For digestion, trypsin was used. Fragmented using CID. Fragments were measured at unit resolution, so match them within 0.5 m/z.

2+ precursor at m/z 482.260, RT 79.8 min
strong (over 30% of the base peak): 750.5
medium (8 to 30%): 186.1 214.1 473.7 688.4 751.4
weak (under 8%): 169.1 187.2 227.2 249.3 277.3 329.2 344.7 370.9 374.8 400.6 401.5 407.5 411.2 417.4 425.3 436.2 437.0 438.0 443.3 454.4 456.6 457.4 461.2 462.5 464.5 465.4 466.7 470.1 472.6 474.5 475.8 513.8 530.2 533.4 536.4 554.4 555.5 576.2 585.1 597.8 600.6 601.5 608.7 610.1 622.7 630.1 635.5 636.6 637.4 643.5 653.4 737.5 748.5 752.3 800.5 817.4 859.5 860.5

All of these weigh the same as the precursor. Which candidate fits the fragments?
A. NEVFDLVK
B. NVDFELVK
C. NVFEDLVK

The answer is B. Matched b and y ions per candidate: 3 for A, 7 for B and 5 for C.

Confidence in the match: 0.95
Annotation: 635.5 (y5) | 750.5 (y6) | 425.3 (y7^2) | 214.1 (b2) | 329.2 (b3) | 817.4 (b7) | 186.1 (a2) | 636.6 (y5 13C) | 751.4 (y6 13C)